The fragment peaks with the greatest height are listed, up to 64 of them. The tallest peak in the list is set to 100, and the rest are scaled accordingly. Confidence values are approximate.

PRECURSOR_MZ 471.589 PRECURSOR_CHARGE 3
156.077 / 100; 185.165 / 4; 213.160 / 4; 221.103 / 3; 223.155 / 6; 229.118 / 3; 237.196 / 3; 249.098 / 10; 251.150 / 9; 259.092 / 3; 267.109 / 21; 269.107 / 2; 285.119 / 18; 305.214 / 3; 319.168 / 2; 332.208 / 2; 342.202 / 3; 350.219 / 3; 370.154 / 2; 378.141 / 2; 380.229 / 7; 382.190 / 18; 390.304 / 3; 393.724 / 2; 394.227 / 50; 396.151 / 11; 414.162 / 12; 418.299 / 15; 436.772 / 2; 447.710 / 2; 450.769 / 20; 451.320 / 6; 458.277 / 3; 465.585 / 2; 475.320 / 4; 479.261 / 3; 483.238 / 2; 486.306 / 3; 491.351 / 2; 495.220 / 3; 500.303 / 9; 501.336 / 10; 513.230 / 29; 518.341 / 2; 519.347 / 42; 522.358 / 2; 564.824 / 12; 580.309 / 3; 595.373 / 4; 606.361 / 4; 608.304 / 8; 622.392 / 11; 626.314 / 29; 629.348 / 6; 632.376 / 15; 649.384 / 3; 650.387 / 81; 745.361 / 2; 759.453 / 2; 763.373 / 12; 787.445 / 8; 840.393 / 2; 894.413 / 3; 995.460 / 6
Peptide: [TMTpro]-LTMHLVEEH
Assignment confidence: 99%
Explained intensity: 90%
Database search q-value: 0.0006
Protein match: Rap guanine nucleotide exchange factor 2 (Rapgef2, Q8CHG7)
Residues: 279-287
Observed mass: 1411.745 Da
Peak labels:
156.077 / 100 (y1+); 185.165 / 4 (internal LV-CO); 213.160 / 4 (internal LV); 221.103 / 3 (?); 223.155 / 6 (internal HL-CO); 229.118 / 3 (internal VE); 237.196 / 3 (?); 249.098 / 10 (?); 251.150 / 9 (internal HL); 259.092 / 3 (internal EE); 267.109 / 21 (y2-H2O+); 269.107 / 2 (internal MH); 285.119 / 18 (y2+); 305.214 / 3 (tag ion); 319.168 / 2 (?); 332.208 / 2 (?); 342.202 / 3 (internal LVE); 350.219 / 3 (internal HLV); 370.154 / 2 (internal TMH); 378.141 / 2 (?); 380.229 / 7 (?); 382.190 / 18 (y6++); 390.304 / 3 (a1+); 393.724 / 2 (?); 394.227 / 50 (b4++); 396.151 / 11 (y3-H2O+); 414.162 / 12 (y3+); 418.299 / 15 (b1+); 436.772 / 2 (?); 447.710 / 2 (y7++); 450.769 / 20 (b5++); 451.320 / 6 (?); 458.277 / 3 (?); 465.585 / 2 (precursor-H2O+++); 475.320 / 4 (?); 479.261 / 3 (internal HLVE); 483.238 / 2 (internal TMHL); 486.306 / 3 (?); 491.351 / 2 (a2+); 495.220 / 3 (y4-H2O+); 500.303 / 9 (b6++); 501.336 / 10 (b2-H2O+); 513.230 / 29 (y4+); 518.341 / 2 (?); 519.347 / 42 (b2+); 522.358 / 2 (?); 564.824 / 12 (b7++); 580.309 / 3 (?); 595.373 / 4 (?); 606.361 / 4 (?); 608.304 / 8 (y5-H2O+); 622.392 / 11 (a3+); 626.314 / 29 (y5+); 629.348 / 6 (b8++); 632.376 / 15 (b3-H2O+); 649.384 / 3 (?); 650.387 / 81 (b3+); 745.361 / 2 (y6-H2O+); 759.453 / 2 (a4+); 763.373 / 12 (y6+); 787.445 / 8 (b4+); 840.393 / 2 (?); 894.413 / 3 (y7+); 995.460 / 6 (y8+)

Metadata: The sample under study is from Mus musculus. Streptavidin bead enrichment of biotinylated proteins, on-bead trypsin digestion, TMTpro labelling, pooling, high-pH reversed-phase fractionation (6 or 12 fractions); nanoLC on Accucore C18 with FAIMS on Orbitrap Exploris 480 or Ascend, HCD MS2. Recorded for this sample: extract: streptavidin-enriched biotinylated proteins; fraction: fraction 4. The proteins underwent trypsin digestion. Fragmentation was done with HCD.